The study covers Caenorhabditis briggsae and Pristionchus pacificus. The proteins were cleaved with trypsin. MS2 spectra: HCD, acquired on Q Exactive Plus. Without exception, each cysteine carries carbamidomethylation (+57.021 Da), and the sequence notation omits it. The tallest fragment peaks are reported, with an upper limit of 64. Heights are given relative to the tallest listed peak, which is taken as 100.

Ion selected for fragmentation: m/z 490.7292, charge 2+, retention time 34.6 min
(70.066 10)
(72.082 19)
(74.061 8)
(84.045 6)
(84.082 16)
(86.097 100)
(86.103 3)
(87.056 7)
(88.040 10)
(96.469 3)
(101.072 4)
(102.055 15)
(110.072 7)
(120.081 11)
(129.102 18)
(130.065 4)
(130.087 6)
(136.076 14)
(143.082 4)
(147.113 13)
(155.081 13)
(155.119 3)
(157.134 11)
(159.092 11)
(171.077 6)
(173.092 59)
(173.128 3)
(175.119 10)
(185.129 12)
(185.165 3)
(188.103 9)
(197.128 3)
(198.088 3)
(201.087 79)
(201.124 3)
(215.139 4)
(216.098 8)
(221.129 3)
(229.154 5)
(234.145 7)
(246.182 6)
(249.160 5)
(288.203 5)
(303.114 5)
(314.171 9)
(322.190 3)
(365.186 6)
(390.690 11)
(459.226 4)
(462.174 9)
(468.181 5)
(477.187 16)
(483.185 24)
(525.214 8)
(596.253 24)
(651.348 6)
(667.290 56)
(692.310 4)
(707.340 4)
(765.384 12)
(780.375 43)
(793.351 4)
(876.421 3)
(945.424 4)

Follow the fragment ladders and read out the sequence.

In neutral form, the 2+ precursor at m/z 490.7292 has a mass of 979.444 Da.

y series, reading in from the C-terminus, initial value water plus a proton (19.018):
y1 147.113: +128.095 = K
y2 234.145: +87.032 = S
y3 365.186: +131.041 = M
y4 525.214: +160.028 = C(+57.02)
y5 596.253: +71.039 = A
y6 667.290: +71.037 = A
y7 780.375: +113.085 = L/I
MH+ minus the last y ion: 200.08 = possibly A + E (order not shown)

The b series is read from the N-terminus and starts from a proton (1.007):
b2 201.087: +200.080 = possibly A + E (order not shown)
b3 314.171: +113.084 = L/I

From these steps alone: <gap 200.080>LAACMSK. Any L could be I.

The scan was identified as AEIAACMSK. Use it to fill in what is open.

200.080: AE, 200.080 by calculation
Its calculated mass is 979.447 Da, and the precursor gives 979.444.

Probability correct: 0.99
Labelled peaks:
86.097,immonium L/I
201.087,b2
173.092,a2
667.290,y6
780.375,y7
596.253,y5
129.102,y1-H2O
84.082,immonium K-NH3
102.055,immonium E
147.113,y1
185.129,internal IA
390.690,y7^2
157.134,internal IA-CO
314.171,b3
525.214,y4
234.145,y2
84.045,immonium E-H2O
365.186,y3
130.087,y1-NH3
303.114,internal AAC
143.082,internal AA